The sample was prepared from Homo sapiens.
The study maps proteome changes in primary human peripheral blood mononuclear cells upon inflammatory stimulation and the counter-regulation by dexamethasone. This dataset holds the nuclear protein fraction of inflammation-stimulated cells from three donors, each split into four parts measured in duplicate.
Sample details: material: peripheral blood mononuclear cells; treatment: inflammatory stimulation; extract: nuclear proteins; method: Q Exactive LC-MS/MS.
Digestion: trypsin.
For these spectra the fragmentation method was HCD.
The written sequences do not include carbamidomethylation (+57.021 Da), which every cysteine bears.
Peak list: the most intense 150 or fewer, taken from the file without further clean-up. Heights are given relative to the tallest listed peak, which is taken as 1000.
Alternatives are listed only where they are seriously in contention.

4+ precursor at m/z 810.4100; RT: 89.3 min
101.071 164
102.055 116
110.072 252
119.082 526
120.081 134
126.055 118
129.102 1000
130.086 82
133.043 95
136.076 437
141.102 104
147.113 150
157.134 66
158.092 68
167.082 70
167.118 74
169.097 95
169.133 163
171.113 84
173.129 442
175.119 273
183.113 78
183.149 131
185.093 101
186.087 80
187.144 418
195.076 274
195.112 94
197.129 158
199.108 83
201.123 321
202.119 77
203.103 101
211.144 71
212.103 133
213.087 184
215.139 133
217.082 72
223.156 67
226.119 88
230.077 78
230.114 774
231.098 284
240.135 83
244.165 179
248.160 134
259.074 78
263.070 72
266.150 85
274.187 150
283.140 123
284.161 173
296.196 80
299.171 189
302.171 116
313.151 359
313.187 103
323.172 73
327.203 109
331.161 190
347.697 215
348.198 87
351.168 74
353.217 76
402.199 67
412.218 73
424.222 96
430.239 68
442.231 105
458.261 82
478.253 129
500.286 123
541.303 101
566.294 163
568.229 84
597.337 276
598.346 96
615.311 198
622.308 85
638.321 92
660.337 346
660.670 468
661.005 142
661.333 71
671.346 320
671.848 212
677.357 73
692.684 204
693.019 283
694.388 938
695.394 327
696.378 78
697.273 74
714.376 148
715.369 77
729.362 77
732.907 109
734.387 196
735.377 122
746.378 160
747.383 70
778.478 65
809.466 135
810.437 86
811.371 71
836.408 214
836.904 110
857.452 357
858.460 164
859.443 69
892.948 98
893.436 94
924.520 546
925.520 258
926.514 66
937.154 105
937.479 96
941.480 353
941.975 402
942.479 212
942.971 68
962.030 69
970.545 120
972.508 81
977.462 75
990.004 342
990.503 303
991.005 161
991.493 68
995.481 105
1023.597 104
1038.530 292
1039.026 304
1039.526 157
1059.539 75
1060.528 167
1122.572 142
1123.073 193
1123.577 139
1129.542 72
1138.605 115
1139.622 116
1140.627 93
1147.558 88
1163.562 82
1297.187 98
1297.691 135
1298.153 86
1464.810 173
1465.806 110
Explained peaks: y1 +R at 175.119; y4 +PSA at 430.239; y6(2+) +SQ at 323.172; y7 +T at 746.378; y13(2+) at 671.346; y16(2+) +SQD at 836.408; y17(2+) +L at 892.948; y18(2+) +P at 941.480; y19(2+) +P at 990.004; y19(3+) at 660.337; y20(2+) +P at 1038.530; y20(3+) at 692.684; y22(2+) +PA at 1122.572; y29(3+) at 937.154; b3 +GDG at 230.077; b12 at 995.481; b14 +PA at 1163.562; y1-NH3 at 158.092; y7-NH3 at 729.362; b12-H2O at 977.462; imm Q at 101.071; y19(3+)+i at 660.670; y19(3+)+2i at 661.005; y19(3+)+3i at 661.333; y13(2+)+i at 671.848; y20(3+)+i at 693.019; y7+i at 747.383; y16(2+)+i at 836.904; y18(2+)+i at 941.975; y18(2+)+2i at 942.479; y19(2+)+i at 990.503; y19(2+)+2i at 991.005; y20(2+)+i at 1039.026; y20(2+)+2i at 1039.526; y22(2+)+i at 1123.073; y22(2+)+2i at 1123.577
Proposed peptide: GDGVTPPAGTAAPAPPPLSQDVPGRADTSQPSAR
Chance of being right: 90%
Could also be: -
PTMs: none
Explained intensity: 27%
Bond coverage: 13 of 33
Precursor neutral mass: 3237.611 Da
Order not shown by the fragments: G1-G3, V4-T5, P6-A12, P13-A14, S19-D21, V22-D27, S29-Q30, P31-A33